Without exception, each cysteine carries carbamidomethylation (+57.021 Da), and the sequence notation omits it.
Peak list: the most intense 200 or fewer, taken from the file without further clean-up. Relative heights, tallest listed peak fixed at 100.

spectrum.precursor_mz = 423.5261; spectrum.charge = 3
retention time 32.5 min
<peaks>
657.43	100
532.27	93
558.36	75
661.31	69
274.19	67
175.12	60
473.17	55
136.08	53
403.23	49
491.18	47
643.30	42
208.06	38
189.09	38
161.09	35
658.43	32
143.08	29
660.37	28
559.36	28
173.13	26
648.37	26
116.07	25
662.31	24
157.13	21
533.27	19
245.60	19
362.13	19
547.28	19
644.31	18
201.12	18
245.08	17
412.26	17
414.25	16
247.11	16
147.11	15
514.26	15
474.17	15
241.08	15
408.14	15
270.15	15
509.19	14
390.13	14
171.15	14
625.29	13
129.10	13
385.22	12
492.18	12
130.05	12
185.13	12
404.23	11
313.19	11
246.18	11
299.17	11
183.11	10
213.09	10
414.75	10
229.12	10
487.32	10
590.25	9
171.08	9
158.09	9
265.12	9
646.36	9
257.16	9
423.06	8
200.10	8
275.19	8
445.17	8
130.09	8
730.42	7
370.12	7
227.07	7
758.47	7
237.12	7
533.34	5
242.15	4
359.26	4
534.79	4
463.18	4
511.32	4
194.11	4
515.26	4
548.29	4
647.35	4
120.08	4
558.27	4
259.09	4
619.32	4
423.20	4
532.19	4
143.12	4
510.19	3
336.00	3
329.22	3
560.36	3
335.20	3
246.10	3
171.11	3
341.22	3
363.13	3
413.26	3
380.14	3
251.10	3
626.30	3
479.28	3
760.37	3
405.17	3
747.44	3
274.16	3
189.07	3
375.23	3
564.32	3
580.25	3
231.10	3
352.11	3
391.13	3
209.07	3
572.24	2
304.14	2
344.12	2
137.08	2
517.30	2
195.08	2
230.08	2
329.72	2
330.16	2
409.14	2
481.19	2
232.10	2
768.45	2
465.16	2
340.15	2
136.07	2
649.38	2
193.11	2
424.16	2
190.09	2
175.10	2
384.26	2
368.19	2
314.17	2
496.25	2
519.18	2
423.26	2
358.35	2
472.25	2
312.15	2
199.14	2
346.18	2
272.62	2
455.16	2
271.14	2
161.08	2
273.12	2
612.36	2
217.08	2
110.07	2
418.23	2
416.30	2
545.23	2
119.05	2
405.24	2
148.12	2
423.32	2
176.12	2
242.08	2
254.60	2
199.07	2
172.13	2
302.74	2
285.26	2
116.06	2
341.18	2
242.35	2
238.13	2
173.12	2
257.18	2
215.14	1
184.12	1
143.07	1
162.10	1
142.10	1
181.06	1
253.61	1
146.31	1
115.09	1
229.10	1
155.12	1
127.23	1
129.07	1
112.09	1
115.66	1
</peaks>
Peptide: EDYTVEEEVR
Reliability: 0.99
Calculated monoisotopic mass: 1267.5568 Da
Bonds covered: 8 of 9
Protein match: E3 ubiquitin-protein ligase RNF115 (RNF115, Q9Y4L5)
Position in protein: 233-242
Organism: Homo sapiens
Fragment matches:
175.12: y1
274.19: y2
403.23: y3
532.27: y4
661.31: y5
245.08: b2
408.14: b3
509.19: b4
158.09: y1-NH3
257.16: y2-NH3
385.22: y3-H2O
193.11: y3-H2O++
514.26: y4-H2O
643.30: y5-H2O
227.07: b2-H2O
390.13: b3-H2O
491.18: b4-H2O
590.25: b5-H2O
217.08: a2
380.14: a3
481.19: a4
312.15: TVE-H2O internal
330.16: TVE internal
112.09: Imm-R-NH3
136.08: Imm-Y
137.08: Imm-Y iso1
176.12: y1 iso1
275.19: y2 iso1
391.13: b3-H2O iso1
404.23: y3 iso1
409.14: b3 iso1
492.18: b4-H2O iso1
510.19: b4 iso1
515.26: y4-H2O iso1
533.27: y4 iso1
644.31: y5-H2O iso1
662.31: y5 iso1

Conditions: Material from Homo sapiens was analysed. The protein sample was treated with trypsin for digestion. Precursor fragmentation: HCD.